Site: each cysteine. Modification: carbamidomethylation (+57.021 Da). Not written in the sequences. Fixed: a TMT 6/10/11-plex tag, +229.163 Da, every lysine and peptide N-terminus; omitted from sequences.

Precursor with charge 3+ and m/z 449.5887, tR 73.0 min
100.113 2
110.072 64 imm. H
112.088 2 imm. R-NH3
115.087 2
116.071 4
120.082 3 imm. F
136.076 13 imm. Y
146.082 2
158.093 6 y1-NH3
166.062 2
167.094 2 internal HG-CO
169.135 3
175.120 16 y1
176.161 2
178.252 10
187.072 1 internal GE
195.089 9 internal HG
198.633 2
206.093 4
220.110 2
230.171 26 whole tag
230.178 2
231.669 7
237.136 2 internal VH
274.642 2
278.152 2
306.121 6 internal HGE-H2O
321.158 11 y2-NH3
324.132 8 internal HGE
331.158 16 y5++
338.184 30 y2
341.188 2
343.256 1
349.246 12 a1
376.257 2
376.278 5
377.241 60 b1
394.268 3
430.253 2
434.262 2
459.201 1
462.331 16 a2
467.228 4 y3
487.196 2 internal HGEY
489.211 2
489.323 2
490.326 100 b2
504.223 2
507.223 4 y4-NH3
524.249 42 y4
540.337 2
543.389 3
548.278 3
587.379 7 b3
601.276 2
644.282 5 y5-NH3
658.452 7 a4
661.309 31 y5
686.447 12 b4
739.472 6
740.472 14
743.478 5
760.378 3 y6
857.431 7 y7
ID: FIPVHGEYR
Conf.: confident
Competing matches: none in contention
PTMs: only the fixed ones | Elemental formula: C61[13C]4H96N15[15N]O15 | Theoretical neutral mass: 1345.7346 Da | Cleavages seen: 8 of 8 | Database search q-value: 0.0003 | Protein match: Ribonuclease J (rnj, B8FQY7) | Protein positions: 384-392 | Observed mass: 1345.744 Da | Order not fixed by the main ion series: none

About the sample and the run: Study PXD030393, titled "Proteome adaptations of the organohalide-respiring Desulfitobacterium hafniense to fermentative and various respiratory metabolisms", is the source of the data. Organism: Desulfitobacterium hafniense DCB-2. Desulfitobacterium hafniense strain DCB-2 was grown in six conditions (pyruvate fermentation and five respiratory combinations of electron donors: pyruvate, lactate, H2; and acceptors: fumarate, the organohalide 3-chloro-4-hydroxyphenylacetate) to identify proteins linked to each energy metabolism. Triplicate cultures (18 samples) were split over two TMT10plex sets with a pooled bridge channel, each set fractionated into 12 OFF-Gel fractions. Sample details: strain: DCB-2; material: cells; extract: OFF-Gel peptide fraction; fraction: 09. Proteolysis: trypsin. Fragmentation was carried out by HCD, with Orbitrap Fusion Lumos as the instrument.